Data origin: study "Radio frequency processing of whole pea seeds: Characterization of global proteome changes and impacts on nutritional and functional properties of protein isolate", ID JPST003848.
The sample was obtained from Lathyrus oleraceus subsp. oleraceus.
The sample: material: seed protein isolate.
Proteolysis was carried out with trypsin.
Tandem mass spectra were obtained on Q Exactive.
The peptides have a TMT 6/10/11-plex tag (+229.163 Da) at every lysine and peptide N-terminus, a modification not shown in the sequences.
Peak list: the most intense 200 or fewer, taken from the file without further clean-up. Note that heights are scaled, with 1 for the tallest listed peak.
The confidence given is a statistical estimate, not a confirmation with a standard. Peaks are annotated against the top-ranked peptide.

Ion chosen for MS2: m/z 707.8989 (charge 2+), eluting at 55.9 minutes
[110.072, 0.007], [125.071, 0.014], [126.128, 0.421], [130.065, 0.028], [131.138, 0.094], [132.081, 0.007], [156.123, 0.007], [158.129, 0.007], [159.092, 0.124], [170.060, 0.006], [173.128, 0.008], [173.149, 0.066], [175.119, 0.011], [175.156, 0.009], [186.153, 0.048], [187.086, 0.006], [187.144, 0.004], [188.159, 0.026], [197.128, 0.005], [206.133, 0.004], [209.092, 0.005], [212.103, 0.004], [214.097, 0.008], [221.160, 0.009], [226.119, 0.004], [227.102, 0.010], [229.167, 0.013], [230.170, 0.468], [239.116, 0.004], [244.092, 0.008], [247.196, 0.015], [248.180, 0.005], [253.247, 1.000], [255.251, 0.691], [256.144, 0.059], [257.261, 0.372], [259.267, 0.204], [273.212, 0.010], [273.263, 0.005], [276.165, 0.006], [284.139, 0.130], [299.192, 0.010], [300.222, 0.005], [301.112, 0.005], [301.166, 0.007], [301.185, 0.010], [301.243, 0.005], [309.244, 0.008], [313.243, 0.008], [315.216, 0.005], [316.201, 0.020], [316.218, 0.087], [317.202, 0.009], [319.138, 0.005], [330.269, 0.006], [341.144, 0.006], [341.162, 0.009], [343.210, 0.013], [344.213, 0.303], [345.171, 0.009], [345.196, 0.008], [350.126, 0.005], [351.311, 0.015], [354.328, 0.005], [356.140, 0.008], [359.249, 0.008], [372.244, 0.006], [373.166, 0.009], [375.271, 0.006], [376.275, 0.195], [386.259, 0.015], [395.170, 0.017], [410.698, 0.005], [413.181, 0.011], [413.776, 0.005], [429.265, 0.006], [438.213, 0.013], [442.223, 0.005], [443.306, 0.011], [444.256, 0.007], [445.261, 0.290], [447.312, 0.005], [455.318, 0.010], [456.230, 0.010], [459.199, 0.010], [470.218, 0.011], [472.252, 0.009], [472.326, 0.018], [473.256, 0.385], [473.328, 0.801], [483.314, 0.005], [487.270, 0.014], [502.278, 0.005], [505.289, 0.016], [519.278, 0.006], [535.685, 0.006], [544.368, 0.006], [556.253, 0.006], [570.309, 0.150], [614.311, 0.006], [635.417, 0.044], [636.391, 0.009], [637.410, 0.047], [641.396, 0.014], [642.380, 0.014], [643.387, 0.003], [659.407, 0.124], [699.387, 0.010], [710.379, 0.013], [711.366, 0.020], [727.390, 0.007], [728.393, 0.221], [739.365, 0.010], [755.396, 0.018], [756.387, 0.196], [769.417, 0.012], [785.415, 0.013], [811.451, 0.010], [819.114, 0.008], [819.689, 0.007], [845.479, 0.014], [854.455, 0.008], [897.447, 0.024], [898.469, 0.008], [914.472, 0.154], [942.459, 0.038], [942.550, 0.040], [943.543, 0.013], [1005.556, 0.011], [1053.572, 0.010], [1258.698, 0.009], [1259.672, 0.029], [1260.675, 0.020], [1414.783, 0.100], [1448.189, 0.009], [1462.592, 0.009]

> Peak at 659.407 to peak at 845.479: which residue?
The residue matching the gap of 186.072 is tryptophan (W), residue mass 186.079.

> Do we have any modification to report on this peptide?
No reportable modification.

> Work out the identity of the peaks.
473.328 -> y2 | 230.170 -> whole tag | 126.128 -> reporter ion | 473.256 -> b2 | 344.213 -> b1 | 445.261 -> a2 | 728.393 -> a4 | 756.387 -> b4 | 376.275 -> y1 | 914.472 -> a5 | 570.309 -> b3 | 284.139 -> int PW | 159.092 -> immonium W | 659.407 -> y3 | 1414.783 -> parent | 131.138 -> reporter ion | 316.218 -> a1 | 256.144 -> int PW-CO | 942.459 -> b5 | 395.170 -> int EPW-H2O | 641.396 -> y3-H2O | 642.380 -> y3-NH3 | 845.479 -> y4 | 470.218 -> int PWW | 413.181 -> int EPW | 739.365 -> b4-NH3 | 456.230 -> b2-NH3 | 227.102 -> int EP | 699.387 -> parent-NH3++ | 1053.572 -> y6-H2O | 455.318 -> y2-H2O | 373.166 -> int WW | 345.171 -> int WW-CO | 359.249 -> y1-NH3 | 209.092 -> int EP-H2O | 643.387 -> y3-NH3 isotope

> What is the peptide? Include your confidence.
1. NEPWWPK (confidence 99%)